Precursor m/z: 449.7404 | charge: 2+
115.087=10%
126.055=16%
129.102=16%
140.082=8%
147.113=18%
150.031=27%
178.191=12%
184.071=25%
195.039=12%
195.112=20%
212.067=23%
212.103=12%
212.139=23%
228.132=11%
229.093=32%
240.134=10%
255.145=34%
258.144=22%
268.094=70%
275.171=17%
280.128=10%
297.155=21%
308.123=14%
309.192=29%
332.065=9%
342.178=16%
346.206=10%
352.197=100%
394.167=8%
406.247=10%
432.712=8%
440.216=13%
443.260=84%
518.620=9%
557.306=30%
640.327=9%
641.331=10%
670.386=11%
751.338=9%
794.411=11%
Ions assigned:
- y1, 147.113
- y2, 275.171
- y3, 346.206
- y4, 443.260
- y5, 557.306
- y6, 670.386
- b2, 229.093
- b3, 342.178
- y1-H2O, 129.102
- y2-NH3, 258.144
- b2-NH3, 212.067
- internal-PAQ, 297.155
Match: NNLNPAQK
Reliability: 0.99
Other contenders: n/a
Formula: C37H63N13O13; Error: -0.6 ppm; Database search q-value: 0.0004; Observed mass: 897.466 Da; Stretches of unproven order: none

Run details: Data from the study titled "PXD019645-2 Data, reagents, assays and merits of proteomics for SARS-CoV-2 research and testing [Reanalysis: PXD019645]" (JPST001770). The proteins had been digested by trypsin. Measurements were performed with Orbitrap Fusion Lumos as the instrument.